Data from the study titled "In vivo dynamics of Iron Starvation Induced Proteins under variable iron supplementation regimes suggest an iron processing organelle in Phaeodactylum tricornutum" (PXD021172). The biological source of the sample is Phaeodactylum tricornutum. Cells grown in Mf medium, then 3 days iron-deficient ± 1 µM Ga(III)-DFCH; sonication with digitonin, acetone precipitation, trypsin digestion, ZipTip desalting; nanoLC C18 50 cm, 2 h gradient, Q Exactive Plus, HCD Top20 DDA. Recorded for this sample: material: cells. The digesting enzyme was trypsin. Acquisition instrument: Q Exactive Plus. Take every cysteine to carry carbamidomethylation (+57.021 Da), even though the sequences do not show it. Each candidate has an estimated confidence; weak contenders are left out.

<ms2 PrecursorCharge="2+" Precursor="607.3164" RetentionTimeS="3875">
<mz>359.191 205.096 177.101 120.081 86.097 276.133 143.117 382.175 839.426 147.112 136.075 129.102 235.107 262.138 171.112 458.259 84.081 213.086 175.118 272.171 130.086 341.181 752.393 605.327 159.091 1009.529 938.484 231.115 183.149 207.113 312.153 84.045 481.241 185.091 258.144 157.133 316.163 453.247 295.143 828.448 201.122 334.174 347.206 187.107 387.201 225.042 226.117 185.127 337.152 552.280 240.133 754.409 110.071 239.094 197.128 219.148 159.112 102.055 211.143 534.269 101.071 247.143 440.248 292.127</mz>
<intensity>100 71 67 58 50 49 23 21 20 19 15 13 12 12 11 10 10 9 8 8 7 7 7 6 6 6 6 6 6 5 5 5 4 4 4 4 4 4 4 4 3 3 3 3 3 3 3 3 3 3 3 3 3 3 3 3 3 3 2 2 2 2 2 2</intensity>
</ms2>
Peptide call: GFAVSFFVPDK
Posterior probability: 99%
Formula: C60H84N12O15
Calculated monoisotopic mass: 1212.6179 Da
Precursor mass error: +0.3 ppm
Explained intensity: 78%
Bonds covered: 9 of 10
Protein's organism: Phaeodactylum tricornutum
Peak annotations:
84.081	Imm-K-NH3
120.081	Imm-F
129.102	y1-H2O
130.086	y1-NH3
143.117	int(AV-CO)
147.112	y1
159.112	int(VS-CO)
171.112	int(AV)
177.101	a2
185.091	int(PD-CO)
187.107	int(VS)
197.128	int(VP)
205.096	b2
207.113	int(SF-CO)
213.086	int(PD)
219.148	int(FV-CO)
235.107	int(SF)
240.133	int(AVS-H2O)
247.143	int(FV)
258.144	int(AVS)
262.138	y2
276.133	b3
295.143	int(FF)
312.153	int(VPD)
316.163	int(VSF-H2O)
334.174	int(VSF)
341.181	y3-H2O
359.191	y3
382.175	int(SFF)
440.248	y4-H2O
458.259	y4
481.241	int(VSFF)
605.327	y5
752.393	y6
839.426	y7
1009.529	y9